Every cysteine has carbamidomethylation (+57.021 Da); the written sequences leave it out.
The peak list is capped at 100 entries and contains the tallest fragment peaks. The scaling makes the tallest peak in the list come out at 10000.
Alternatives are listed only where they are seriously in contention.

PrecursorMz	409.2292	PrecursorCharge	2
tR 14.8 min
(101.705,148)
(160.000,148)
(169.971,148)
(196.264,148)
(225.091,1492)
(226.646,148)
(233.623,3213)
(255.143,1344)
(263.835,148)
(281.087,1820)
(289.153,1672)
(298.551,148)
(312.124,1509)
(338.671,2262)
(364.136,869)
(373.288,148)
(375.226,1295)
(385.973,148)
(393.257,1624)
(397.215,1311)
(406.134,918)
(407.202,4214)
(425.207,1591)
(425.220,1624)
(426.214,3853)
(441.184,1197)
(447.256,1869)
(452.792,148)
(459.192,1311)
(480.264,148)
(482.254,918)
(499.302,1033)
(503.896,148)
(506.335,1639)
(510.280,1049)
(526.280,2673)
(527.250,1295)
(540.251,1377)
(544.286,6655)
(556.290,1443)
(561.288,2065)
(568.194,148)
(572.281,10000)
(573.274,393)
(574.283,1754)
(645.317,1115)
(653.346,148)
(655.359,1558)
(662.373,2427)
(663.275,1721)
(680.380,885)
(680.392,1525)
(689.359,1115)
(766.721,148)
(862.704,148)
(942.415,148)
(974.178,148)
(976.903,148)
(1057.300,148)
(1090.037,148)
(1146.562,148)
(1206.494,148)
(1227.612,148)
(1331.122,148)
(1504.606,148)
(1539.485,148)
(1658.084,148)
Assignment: HSSLFVK
Estimated confidence: favoured
Other contenders: none in contention
Neutral mass: 816.444 Da
Peaks accounted for: 393.257 y3, 506.335 y4, 680.392 y6, 312.124 b3, 425.220 b4, 572.281 b5, 407.202 b4-H2O, 653.346 b6-H2O, 544.286 a5

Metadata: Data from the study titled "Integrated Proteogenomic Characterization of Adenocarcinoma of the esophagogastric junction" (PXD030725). organism=Homo sapiens. Digested with trypsin. Acquisition was done on autoflex.